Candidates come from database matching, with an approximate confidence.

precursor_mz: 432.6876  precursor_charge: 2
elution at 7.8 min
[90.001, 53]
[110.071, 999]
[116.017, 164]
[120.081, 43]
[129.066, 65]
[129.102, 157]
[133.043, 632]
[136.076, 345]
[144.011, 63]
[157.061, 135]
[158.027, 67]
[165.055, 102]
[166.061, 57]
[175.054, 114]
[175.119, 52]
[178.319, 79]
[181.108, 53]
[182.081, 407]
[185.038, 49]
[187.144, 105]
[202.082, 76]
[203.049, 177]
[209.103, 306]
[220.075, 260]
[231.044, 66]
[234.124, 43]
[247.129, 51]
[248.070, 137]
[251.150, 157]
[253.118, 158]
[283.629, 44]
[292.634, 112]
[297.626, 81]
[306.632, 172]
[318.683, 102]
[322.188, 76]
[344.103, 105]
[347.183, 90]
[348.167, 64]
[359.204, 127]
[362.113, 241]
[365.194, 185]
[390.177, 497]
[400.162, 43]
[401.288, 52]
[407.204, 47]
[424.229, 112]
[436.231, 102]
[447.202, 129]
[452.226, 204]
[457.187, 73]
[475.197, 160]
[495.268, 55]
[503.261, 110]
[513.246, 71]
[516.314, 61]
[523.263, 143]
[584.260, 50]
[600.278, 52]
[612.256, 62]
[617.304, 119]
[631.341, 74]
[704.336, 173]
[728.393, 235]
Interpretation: C(cam)SNIHAY
Conf.: near certain, 99%
Runners-up: -
Formula: C36H53N11O12S | Calculated mass: 863.3596 Da | Matched intensity: 67% | Bond coverage: 6 of 6 | Protein match: IgGFc-binding protein (FCGBP, Q9Y6R7)
Marked peaks:
mz,ion
182.08,y1
253.12,y2
390.18,y3
503.26,y4
617.30,y5
704.34,y6
248.07,b2
362.11,b3
475.20,b4
612.26,b5
306.63,b5++
600.28,y5-NH3
344.10,b3-H2O
457.19,b4-H2O
297.63,b5-H2O++
133.04,a1
220.08,a2
447.20,a4
584.26,a5
181.11,int HA-CO
202.08,int SN
209.10,int HA
251.15,int IH
322.19,int IHA
365.19,int NIH
436.23,int NIHA
452.23,int SNIH
110.07,Imm-H
136.08,Imm-Y

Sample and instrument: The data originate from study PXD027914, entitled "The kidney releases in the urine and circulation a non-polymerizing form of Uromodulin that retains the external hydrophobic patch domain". The sample analysed here came from Homo sapiens. Sample details: method: Orbitrap Fusion Lumos, chymotrypsin digest, EThcD. Proteolysis: chymotrypsin. The fragments were produced by HCD.